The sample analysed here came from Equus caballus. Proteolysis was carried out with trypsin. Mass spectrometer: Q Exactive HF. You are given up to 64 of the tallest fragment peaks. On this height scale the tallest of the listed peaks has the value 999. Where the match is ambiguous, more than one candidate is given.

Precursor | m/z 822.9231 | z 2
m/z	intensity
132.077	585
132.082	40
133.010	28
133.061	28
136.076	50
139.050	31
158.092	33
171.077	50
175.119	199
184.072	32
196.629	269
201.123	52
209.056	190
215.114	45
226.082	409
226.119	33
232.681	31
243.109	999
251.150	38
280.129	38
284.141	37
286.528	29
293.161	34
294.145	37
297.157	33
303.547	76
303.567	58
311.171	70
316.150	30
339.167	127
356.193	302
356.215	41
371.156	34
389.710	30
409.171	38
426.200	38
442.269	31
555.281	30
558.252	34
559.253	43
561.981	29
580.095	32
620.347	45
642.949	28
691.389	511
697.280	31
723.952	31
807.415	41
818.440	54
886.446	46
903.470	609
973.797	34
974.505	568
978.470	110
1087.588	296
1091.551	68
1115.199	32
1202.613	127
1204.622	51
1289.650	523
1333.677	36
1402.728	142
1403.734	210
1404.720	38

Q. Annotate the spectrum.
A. y1+ +R at 175.12; y5+ at 620.35; y6+ +A at 691.39; y8+ +PD at 903.47; y9+ +A at 974.51; y10+ +I at 1087.59; y11+ +D at 1202.61; y12+ +S at 1289.65; y13+ +I at 1402.73; b2+ +NQ at 243.11; b3+ +I at 356.19; b5+ +SD at 558.25; y1-NH3+ at 158.09; y8-NH3+ at 886.45; b2-NH3+ at 226.08; b3-NH3+ at 339.17; b4-NH3+ at 426.20; a2+ at 215.11; internal IS at 201.12; internal ISD at 316.15; internal PDAFQ at 559.25; y13+ M+1 at 1403.73

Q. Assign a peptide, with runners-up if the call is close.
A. NQISDIAPDAFQGLR
Match probability: 99%
Apparently also in the isolation window: SPQELLC(cam)GASLISDR, charge 2, m/z 823.42; its peaks: b5+ at 555.28; y8+ at 818.44; y9+ at 978.47; y10+ at 1091.55; y12+ at 1333.68